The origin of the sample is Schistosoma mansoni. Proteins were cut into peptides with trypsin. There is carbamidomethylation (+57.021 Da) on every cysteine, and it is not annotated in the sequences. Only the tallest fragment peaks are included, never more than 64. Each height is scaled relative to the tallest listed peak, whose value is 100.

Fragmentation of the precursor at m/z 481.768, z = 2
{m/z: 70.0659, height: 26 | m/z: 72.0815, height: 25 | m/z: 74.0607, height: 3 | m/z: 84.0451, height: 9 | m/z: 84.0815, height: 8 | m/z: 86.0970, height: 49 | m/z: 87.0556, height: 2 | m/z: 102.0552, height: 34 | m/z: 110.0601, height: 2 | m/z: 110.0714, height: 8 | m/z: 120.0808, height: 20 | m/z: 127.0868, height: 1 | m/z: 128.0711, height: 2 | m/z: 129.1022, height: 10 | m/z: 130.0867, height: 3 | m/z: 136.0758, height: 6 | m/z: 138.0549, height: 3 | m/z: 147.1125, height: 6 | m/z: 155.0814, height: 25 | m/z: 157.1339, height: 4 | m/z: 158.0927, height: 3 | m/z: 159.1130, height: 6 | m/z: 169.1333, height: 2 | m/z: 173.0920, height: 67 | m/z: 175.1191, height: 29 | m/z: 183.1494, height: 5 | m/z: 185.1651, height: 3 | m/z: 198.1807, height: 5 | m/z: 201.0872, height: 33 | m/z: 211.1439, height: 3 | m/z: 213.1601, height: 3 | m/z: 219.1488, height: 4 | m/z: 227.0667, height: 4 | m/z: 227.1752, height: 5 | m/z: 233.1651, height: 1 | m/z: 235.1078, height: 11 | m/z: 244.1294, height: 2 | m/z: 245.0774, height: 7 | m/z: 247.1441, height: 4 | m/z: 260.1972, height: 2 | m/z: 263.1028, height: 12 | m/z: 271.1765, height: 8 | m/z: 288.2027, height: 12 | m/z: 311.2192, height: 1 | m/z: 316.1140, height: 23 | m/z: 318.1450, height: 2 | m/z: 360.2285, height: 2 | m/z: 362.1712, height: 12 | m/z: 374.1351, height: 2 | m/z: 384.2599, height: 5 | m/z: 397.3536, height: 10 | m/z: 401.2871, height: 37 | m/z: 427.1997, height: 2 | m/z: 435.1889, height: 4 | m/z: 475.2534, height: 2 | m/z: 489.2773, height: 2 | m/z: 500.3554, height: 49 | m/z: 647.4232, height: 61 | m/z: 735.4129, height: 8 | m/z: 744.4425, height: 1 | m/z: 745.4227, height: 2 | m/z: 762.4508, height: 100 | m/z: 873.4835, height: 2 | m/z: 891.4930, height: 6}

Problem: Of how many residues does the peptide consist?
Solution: Length: 8 residues.

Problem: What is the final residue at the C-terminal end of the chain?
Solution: Residue: arginine (R).

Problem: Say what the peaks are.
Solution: y1 +R at 175.12; y2 +L at 288.20; y3 +I at 401.29; y4 +V at 500.36; y5 +F at 647.42; y6 +D at 762.45; y7 +E at 891.49; b2 +AE at 201.09; b3 +D at 316.11; y1-NH3 at 158.09; y2-NH3 at 271.18; y3-NH3 at 384.26; y6-H2O at 744.44; y6-NH3 at 745.42; y7-H2O at 873.48; a2 at 173.09; VI-CO internal at 185.17; VI internal at 213.16; FV-CO internal at 219.15; ED-H2O internal at 227.07; IL internal at 227.18; DF-CO internal at 235.11; ED internal at 245.08; FV internal at 247.14; DF internal at 263.10; FVI internal at 360.23; DFV internal at 362.17; DFVI internal at 475.25; V immonium at 72.08; E-H2O immonium at 84.05; L/I immonium at 86.10; E immonium at 102.06; F immonium at 120.08

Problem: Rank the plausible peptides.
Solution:
1. AEDFVILR - almost certain

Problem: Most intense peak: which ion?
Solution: m/z 762.4508 is identified as y6, representing the last 6 residues (DFVILR), charge 1+.

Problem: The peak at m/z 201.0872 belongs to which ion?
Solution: m/z 201.0872 is b2: the first 2 residues (AE), charge 1+.

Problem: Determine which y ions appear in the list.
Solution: y1, y2, y3, y4, y5, y6 and y7.